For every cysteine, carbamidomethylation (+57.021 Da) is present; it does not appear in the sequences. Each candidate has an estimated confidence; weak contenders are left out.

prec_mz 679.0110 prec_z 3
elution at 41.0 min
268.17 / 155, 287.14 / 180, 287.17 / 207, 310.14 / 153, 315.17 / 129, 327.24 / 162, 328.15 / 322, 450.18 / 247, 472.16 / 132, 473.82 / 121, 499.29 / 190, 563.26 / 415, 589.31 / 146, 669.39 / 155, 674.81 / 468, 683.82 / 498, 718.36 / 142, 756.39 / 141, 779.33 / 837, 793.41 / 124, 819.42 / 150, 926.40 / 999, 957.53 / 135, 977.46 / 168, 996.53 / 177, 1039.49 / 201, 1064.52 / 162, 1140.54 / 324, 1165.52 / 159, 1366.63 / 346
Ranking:
#1 GSAVALGLPETLFTDLCDR (prob. 99%)
Calculated mass: 2034.0092 Da | Mass error: +1.0 ppm | Share of listed intensity explained: 75% | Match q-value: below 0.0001 | Species: Myxococcus xanthus | Measured neutral mass: 2034.011 Da | Stretches of unproven order: G1-V4, A5-L6, G7-L8, P9-E10, T14-D15, C17-R19
Ions assigned: y3 = 450.18, y4 = 563.26, y6 = 779.33, y7 = 926.40, y8 = 1039.49, y9 = 1140.54, y11 = 1366.63, y11 2+ = 683.82, b4 = 315.17, b6 = 499.29, b8 = 669.39, b11 = 996.53, y11-H2O 2+ = 674.81, a4 = 287.17, int(GLP) = 268.17, int(PET-H2O) = 310.14, int(PET) = 328.15

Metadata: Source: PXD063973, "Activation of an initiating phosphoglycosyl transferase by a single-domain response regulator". Biological source: Myxococcus xanthus DK 1622. The sample: strain: DK1622 background; material: cells. Proteins were cut into peptides with trypsin. The instrument was Orbitrap Exploris 480, and the fragmentation method was HCD.